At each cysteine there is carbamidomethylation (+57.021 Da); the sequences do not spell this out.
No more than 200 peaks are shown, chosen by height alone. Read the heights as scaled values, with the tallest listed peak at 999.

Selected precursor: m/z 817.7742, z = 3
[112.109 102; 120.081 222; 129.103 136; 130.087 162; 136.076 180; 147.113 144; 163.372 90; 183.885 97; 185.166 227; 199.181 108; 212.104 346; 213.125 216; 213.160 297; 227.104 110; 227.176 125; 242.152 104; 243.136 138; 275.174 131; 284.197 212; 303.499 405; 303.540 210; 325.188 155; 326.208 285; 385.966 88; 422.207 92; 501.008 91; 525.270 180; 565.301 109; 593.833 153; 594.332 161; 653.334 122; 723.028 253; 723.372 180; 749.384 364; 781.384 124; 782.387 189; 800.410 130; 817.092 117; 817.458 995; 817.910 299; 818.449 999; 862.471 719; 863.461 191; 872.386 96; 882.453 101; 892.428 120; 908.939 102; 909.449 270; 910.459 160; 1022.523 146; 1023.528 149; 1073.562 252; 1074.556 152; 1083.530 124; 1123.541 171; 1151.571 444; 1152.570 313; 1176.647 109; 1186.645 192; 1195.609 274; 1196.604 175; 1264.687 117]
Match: [Carbamyl]-IHEVLDIPNLIEIQQQSYQK
Certainty: likely
Precursor neutral mass: 2450.301 Da
Labelled peaks: 129.103 = a1 | 130.087 = y1-NH3 | 136.076 = imm(Y) | 147.113 = y1 | 212.104 = b3^2 | 275.174 = y2 | 325.188 = internal IPN | 525.270 = y4 | 594.332 = b10^2 | 653.334 = y5 | 781.384 = y6 | 863.461 = b7 | 892.428 = y7-NH3 | 909.449 = y7 | 910.459 = y7 13C | 1022.523 = y8 | 1023.528 = y8 13C | 1151.571 = y9 | 1152.570 = y9 13C

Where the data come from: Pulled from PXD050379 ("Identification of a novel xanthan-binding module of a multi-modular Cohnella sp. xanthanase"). Sampled organism(s): Cohnella sp. The sample: strain: 56 VKM B-36720; genome: JAZDQE000000000; material: culture supernatant (secretome); extract: in-gel tryptic digest. The peptides come from proteins digested with trypsin. Instrument: Q Exactive HF (fragmentation by HCD).